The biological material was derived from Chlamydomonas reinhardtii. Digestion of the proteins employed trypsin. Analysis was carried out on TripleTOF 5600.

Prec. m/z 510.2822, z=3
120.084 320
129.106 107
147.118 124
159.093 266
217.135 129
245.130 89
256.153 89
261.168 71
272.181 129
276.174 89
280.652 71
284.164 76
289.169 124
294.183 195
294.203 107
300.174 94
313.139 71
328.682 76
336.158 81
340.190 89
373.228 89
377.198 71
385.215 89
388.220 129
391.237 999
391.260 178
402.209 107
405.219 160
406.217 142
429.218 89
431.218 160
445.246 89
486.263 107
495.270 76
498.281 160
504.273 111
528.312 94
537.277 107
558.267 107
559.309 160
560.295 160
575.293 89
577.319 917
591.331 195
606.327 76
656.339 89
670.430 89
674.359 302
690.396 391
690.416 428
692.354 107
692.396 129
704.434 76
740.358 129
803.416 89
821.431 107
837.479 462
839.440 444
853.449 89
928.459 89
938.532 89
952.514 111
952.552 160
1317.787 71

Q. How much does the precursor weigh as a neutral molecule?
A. Result 1527.825 Da; calc: (m/z − 1.00728) × 3.

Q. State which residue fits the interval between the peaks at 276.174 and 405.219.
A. Observed difference: 129.045. Matching residue: glutamate (E). Residue mass: 129.043.

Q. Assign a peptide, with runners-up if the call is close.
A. FKEVSTFLWPFK - confident

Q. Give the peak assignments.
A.
294.183	y2
391.237	y3
577.319	y4
690.396	y5
837.479	y6
938.532	y7
276.174	b2
405.219	b3
504.273	b4
692.354	b6
839.440	b7
952.514	b8
373.228	y3-H2O
559.309	y4-H2O
560.295	y4-NH3
280.652	y4-NH3++
486.263	b4-H2O
674.359	b6-H2O
821.431	b7-H2O
217.135	int PF-CO
245.130	int PF
272.181	int LW-CO
300.174	int LW
336.158	int STF
120.084	immonium F
159.093	immonium W